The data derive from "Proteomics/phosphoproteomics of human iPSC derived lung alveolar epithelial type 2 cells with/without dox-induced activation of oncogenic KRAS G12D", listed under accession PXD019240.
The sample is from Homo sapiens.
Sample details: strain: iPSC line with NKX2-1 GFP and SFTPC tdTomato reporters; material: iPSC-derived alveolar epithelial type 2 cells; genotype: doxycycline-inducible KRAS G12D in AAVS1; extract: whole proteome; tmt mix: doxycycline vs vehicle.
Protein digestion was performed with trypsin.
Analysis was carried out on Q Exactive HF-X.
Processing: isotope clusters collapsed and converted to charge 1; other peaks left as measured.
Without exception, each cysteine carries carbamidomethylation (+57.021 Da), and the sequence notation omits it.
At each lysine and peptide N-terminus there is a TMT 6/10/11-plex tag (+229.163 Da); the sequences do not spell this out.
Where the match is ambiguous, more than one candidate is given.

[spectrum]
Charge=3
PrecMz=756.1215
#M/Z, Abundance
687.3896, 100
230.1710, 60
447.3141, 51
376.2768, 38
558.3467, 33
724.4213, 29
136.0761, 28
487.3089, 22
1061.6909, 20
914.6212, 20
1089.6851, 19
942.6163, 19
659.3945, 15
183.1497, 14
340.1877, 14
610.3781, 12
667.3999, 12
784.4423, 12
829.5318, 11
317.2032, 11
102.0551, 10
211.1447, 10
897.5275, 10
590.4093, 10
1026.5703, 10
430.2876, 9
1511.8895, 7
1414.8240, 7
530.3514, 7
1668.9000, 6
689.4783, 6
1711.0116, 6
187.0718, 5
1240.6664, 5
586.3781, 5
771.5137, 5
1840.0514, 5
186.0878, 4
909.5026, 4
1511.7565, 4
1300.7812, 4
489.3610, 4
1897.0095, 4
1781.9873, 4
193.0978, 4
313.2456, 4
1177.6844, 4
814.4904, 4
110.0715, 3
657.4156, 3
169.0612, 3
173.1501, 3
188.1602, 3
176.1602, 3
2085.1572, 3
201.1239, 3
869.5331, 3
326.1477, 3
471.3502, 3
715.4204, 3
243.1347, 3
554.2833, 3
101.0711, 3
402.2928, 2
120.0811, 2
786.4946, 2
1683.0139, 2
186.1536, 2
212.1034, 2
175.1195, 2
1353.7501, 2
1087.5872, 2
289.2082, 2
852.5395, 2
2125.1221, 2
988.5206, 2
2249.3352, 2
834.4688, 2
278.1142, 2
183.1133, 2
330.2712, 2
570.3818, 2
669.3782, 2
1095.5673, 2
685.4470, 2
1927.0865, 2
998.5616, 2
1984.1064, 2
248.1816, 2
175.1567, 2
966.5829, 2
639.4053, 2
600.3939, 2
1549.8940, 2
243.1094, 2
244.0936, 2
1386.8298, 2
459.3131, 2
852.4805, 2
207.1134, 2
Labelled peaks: 489.36: y2 +KI | 590.41: y3 +T | 689.48: y4 +V | 852.54: y5 +Y | 966.58: y6 +N | 1177.68: y8 +PN | 829.53: b4 | 942.62: b5 +L | 1089.69: b6 +F | 1300.78: b8 +PN | 1414.82: b9 +N | 471.35: y2-H2O | 914.62: a5 | 1061.69: a6 | 1386.83: a9 | 101.07: Q immonium | 120.08: F immonium | 136.08: Y immonium | 230.17: whole tag
Peptide: GKQGLFPNNYVTKI (0.90)
Elemental formula: C97[13C]12H175N22[15N]3O26; Monoisotopic mass: 2265.3454 Da; Precursor mass error: -1.2 ppm; Backbone bonds with an ion: 8 of 13; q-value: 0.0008; Source protein: Unconventional myosin-Ie (MYO1E, Q12965); Location: 1095-1108; Species: Homo sapiens; Neutral mass: 2265.343 Da